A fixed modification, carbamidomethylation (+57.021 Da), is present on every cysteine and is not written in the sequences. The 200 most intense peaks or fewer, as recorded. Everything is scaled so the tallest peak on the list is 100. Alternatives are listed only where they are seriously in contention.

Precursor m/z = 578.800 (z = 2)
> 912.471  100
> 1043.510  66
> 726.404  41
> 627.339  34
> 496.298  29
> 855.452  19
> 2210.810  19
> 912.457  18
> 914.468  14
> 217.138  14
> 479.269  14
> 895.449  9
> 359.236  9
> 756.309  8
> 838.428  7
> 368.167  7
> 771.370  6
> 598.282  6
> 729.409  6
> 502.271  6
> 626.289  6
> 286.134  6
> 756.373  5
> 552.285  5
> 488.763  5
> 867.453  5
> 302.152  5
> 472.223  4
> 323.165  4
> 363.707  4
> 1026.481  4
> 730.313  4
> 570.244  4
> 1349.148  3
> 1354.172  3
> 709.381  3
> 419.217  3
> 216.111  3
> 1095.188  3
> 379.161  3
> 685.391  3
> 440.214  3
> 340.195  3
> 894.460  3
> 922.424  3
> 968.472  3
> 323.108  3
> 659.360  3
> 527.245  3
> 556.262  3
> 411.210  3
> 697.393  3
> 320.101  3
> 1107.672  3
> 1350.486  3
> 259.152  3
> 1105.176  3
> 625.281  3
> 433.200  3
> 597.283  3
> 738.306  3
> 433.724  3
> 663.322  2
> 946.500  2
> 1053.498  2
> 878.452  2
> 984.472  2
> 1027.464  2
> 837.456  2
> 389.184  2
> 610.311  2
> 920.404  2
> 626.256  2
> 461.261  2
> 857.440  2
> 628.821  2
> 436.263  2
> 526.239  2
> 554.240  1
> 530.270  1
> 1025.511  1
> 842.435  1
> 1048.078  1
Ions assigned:
- 359.236: y3+
- 496.298: y4+
- 627.339: y5+
- 726.404: y6+
- 363.707: y6++
- 855.452: y7+
- 912.471: y8+
- 1043.510: y9+
- 302.152: b3+
- 530.270: b5+
- 479.269: y4-NH3+
- 610.311: y5-NH3+
- 709.381: y6-NH3+
- 838.428: y7-NH3+
- 419.217: y7-H2O++
- 894.460: y8-H2O+
- 895.449: y8-NH3+
- 1025.511: y9-H2O+
- 1026.481: y9-NH3+
- 217.138: a2+
- 502.271: a5+
First choice: IMGEVMHALR (prob. 99%)
Modified residues: none
Elemental formula: C49H85N15O13S2
Theoretical neutral mass: 1155.5893 Da
Share of listed intensity explained: 61%
Bonds covered: 7 of 9
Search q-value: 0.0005
Precursor neutral mass: 1155.585 Da

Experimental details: The biological source of the sample is Mus musculus. Experimental condition: material: sperm from caudal epididymis; time: 8 weeks old; multiplexed genotypes: Tmem232 knockout and wild type. Digestion of the proteins employed trypsin. These spectra were measured on timsTOF Pro. The software merged each recognised isotope cluster into one peak at charge 1.